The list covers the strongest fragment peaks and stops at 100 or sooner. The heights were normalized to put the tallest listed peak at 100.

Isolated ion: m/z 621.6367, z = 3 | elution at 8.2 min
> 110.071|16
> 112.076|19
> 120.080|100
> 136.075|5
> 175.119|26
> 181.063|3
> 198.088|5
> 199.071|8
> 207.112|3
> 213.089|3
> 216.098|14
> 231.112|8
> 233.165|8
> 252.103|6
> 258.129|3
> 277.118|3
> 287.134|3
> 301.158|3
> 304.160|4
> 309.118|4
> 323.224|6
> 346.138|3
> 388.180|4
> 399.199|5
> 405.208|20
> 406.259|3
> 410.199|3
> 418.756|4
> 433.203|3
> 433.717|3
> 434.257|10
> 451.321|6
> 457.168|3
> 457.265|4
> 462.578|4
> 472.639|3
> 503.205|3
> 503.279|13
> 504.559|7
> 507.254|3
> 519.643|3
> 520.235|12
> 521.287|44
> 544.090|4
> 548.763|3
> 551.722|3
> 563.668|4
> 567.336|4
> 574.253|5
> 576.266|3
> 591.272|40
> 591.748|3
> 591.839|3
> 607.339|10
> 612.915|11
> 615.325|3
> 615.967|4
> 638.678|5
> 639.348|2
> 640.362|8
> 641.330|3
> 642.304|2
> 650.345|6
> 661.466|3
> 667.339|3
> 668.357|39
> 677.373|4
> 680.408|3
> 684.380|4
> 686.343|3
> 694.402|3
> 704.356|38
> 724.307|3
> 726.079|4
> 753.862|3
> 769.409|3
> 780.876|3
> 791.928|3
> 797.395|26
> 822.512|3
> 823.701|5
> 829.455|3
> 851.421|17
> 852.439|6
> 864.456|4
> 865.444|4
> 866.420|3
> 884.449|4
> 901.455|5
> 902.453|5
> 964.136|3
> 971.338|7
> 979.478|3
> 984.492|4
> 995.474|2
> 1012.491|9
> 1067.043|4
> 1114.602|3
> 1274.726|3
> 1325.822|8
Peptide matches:
- [TMTpro]-ESFESQFLADTER 0.99
Formula: C75[13C]7H124N18[15N]2O29 | Calculated monoisotopic mass: 1861.9019 Da | Precursor mass error: -7.3 ppm | Cleavages seen: 12 of 12 | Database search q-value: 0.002 | From protein: Cullin-1 (CUL1, Q13616) | Location: 230-242 | Species: Homo sapiens | Observed mass: 1861.888 Da
Ions assigned: imm F at 120.08 | y1 at 175.12 | SQ-H2O internal at 198.09 | SQ internal at 216.10 | FE internal at 277.12 | y2-NH3 at 287.13 | y2 at 304.16 | y3-NH3 at 388.18 | y3 at 405.21 | a1 at 406.26 | b1 at 434.26 | y4-NH3 at 503.21 | b2-H2O at 503.28 | y4 at 520.24 | b2 at 521.29 | y5-NH3 at 574.25 | y5 at 591.27 | prec-NH3+++ at 615.97 | a3 at 640.36 | b3-H2O at 650.35 | b3 at 668.36 | y6-H2O at 686.34 | y6 at 704.36 | a4 at 769.41 | b4 at 797.40 | y7 at 851.42 | b5-H2O at 866.42 | y8 at 979.48 | a6 at 984.49 | b6-NH3 at 995.47 | b6 at 1012.49

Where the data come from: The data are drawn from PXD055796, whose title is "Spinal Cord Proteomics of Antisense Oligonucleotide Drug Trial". Sample from Homo sapiens. Cleavage enzyme: trypsin. Run on Orbitrap Astral, fragmented with HCD.